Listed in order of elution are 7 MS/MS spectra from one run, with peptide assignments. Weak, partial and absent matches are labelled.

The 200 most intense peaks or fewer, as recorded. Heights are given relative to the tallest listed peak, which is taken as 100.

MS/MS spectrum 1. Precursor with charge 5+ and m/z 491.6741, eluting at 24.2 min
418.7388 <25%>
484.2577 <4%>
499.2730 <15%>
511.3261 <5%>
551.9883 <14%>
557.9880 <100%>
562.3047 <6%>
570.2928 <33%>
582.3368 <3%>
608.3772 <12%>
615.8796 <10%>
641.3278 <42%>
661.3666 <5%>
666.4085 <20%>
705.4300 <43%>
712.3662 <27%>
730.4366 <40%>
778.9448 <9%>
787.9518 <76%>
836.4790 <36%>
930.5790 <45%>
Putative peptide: KDSPAAAAAPDGATATKPKPPPIGPK [90%]
Mods: none | Monoisotopic mass: 2453.3278 Da | Backbone bonds with an ion: 12 of 25 | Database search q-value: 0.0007 | Peptide ends: one end was not made by the enzyme | Stretches of unproven order: K1-A6, G12-A13, A15-K17, P18-K19, P22-K26
Peak identities: 511.3261 (y5), 608.3772 (y6), 705.4300 (y7), 930.5790 (y9), 615.8796 (y12²⁺), 666.4085 (y13²⁺), 730.4366 (y15²⁺), 787.9518 (y16²⁺), 836.4790 (y17²⁺), 557.9880 (y17³⁺), 570.2928 (b6), 641.3278 (b7), 712.3662 (b8), 778.9448 (y16-H2O²⁺)

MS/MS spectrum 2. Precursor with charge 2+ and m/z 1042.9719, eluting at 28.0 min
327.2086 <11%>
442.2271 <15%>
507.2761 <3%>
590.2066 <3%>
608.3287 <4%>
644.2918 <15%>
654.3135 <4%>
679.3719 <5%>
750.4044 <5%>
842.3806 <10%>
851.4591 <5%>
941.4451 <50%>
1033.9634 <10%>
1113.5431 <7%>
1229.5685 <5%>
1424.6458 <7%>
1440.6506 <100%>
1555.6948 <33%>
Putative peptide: SDPTKDPDDFDTAATATTSK as its M+1 isotope [99%]
Mods: none | Monoisotopic mass: 2082.9229 Da | Backbone bonds with an ion: 10 of 19 | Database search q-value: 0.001 | Species: Arabidopsis thaliana | Stretches of unproven order: S1-D2, P3-T4, P7-D9, F10-D11, A16-K20
Peak identities: 507.2761 (y5), 608.3287 (y6), 679.3719 (y7), 750.4044 (y8), 851.4591 (y9), 1113.5431 (y11), 1440.6506 (y14), 1555.6948 (y15), 842.3806 (y16²⁺), 941.4451 (y18²⁺), 644.2918 (b6), 1033.9634 (precursor-NH3²⁺), 654.3135 (internal PTKDPD)

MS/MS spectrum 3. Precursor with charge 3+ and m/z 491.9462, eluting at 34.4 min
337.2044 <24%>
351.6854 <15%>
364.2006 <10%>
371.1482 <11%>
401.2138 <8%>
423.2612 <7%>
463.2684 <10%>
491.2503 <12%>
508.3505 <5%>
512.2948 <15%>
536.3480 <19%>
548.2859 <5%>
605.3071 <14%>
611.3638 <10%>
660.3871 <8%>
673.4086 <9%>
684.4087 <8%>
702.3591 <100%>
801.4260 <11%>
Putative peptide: no peptide assigned

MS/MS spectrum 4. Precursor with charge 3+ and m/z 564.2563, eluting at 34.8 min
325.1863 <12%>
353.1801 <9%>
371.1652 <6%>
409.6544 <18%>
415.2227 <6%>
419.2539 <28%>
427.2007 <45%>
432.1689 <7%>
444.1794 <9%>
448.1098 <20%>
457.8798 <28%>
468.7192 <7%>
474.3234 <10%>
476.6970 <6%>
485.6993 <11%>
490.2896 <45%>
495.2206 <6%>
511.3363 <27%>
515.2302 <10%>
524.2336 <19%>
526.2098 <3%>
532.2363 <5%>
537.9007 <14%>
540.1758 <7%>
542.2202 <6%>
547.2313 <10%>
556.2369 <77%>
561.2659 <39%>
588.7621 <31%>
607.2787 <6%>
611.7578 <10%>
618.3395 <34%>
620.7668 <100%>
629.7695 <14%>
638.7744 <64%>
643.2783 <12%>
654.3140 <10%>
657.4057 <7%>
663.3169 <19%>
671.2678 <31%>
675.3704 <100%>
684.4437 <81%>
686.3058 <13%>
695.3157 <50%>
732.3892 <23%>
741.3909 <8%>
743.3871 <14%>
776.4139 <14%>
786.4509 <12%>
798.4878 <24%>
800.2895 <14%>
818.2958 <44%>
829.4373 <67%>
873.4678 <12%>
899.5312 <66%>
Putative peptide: EQIFEM[Oxidation]PTGGAAIMR plus an aluminium ion in place of three protons (+23.958 Da), site not determined [90%]
Peak identities: 419.2539 (y3), 490.2896 (y4), 618.3395 (y6), 675.3704 (y7), 776.4139 (y8), 873.4678 (y9), 542.2202 (b4), 671.2678 (b5), 818.2958 (b6), 800.2895 (b6-H2O)

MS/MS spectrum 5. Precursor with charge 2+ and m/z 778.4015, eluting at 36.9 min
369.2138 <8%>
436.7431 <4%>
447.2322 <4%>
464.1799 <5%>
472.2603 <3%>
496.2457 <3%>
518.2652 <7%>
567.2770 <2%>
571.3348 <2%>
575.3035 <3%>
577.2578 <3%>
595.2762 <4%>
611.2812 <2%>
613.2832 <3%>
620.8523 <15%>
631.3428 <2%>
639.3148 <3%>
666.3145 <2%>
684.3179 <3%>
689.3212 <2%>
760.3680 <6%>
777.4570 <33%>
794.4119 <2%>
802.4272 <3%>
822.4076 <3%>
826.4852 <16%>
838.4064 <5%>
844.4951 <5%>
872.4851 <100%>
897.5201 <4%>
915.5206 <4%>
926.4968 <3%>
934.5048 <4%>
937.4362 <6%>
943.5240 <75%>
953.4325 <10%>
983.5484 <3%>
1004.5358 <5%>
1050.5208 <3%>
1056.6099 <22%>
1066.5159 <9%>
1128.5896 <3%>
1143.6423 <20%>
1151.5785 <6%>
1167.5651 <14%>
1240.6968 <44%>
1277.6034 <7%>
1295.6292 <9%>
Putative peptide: EGEPSIAPS[Formyl]LTLTGR [20%] or EGEPSIAPSLT[Formyl]LTGR [10%] or EGEPSIAPSLTLT[Formyl]GR [10%]
Peak identities (first sequence): 872.4851 (y8), 436.7431 (y8²⁺), 943.5240 (y9), 472.2603 (y9²⁺), 1056.6099 (y10), 1143.6423 (y11), 1240.6968 (y12), 620.8523 (y12²⁺), 613.2832 (b6), 684.3179 (b7), 926.4968 (y9-NH3), 595.2762 (b6-H2O), 666.3145 (b7-H2O), 369.2138 (internal PSIA)

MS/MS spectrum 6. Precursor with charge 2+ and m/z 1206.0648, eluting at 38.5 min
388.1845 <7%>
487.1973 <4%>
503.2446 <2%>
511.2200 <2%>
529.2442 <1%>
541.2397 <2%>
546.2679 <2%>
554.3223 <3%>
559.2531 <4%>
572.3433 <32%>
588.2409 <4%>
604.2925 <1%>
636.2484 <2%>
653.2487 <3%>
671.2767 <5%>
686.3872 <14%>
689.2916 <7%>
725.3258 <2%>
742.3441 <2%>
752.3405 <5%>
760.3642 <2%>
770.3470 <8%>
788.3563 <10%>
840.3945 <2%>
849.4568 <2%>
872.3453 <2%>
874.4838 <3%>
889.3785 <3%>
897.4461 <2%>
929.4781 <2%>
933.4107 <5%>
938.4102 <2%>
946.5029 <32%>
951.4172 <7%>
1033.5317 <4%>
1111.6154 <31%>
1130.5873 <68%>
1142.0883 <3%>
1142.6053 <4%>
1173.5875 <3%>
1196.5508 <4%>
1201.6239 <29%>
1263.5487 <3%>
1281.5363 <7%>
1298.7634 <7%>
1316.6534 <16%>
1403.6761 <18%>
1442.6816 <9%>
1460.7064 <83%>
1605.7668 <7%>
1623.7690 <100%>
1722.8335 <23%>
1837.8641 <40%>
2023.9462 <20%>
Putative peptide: TTGQWDVYGSDAPSPYNPLQSK [99%]
Mods: none | Monoisotopic mass: 2410.1077 Da | Backbone bonds with an ion: 14 of 21 | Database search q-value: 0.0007 | Peptide ends: one end was not made by the enzyme | Stretches of unproven order: T1-Q4, P18-K22
Peak identities: 572.3433 (y5), 686.3872 (y6), 849.4568 (y7), 946.5029 (y8), 1033.5317 (y9), 1130.5873 (y10), 1201.6239 (y11), 1316.6534 (y12), 1403.6761 (y13), 1460.7064 (y14), 1623.7690 (y15), 1722.8335 (y16), 1837.8641 (y17), 2023.9462 (y18), 388.1845 (b4), 689.2916 (b6), 788.3563 (b7), 951.4172 (b8), 1281.5363 (b12), 929.4781 (y8-NH3), 1442.6816 (y14-H2O), 1605.7668 (y15-H2O), 671.2767 (b6-H2O), 770.3470 (b7-H2O), 933.4107 (b8-H2O), 760.3642 (a7), 487.1973 (internal GQWD), 529.2442 (internal QWDV), 559.2531 (internal PSPYN)

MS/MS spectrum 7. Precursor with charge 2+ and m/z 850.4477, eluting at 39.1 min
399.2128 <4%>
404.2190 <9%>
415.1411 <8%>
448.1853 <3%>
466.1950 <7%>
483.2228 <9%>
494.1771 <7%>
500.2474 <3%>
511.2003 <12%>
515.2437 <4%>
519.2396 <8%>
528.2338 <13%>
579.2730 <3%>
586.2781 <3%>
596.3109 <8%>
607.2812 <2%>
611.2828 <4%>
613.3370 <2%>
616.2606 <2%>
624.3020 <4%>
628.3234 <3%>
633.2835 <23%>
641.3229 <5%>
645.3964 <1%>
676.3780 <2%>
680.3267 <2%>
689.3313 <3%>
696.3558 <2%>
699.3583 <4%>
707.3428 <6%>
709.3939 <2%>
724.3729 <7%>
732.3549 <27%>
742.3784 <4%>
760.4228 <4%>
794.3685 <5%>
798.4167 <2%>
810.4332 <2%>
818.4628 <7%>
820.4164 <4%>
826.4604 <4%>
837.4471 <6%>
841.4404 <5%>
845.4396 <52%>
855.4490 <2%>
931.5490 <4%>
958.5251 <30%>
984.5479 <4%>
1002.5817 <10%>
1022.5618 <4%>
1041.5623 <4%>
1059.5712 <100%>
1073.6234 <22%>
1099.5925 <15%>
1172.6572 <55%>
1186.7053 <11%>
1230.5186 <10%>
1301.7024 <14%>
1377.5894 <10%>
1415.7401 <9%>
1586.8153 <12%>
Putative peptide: IGNNEITILVNDAE[Carbamidomethyl]K [45%] or IGNNEITILVNDAEK[Carbamidomethyl] [25%]
Peak identities (first sequence): 404.2190 (y3), 519.2396 (y4), 633.2835 (y5), 732.3549 (y6), 845.4396 (y7), 958.5251 (y8), 1059.5712 (y9), 1172.6572 (y10), 1301.7024 (y11), 1415.7401 (y12), 1586.8153 (y14), 528.2338 (b5), 641.3229 (b6), 742.3784 (b7), 855.4490 (b8), 616.2606 (y5-NH3), 1041.5623 (y9-H2O), 699.3583 (y12-H2O²⁺), 624.3020 (b6-NH3), 724.3729 (b7-H2O), 837.4471 (b8-H2O), 500.2474 (a5), 613.3370 (a6), 841.4404 (precursor-H2O²⁺)

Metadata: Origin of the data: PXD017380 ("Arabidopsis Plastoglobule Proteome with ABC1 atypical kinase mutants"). Source organism: Arabidopsis thaliana. Sample conditions: strain: Col-0; time: 2.5 weeks growth; medium: soil, 16 hour photoperiod. Proteins were subjected to digestion with trypsin. Instrument used: Q Exactive.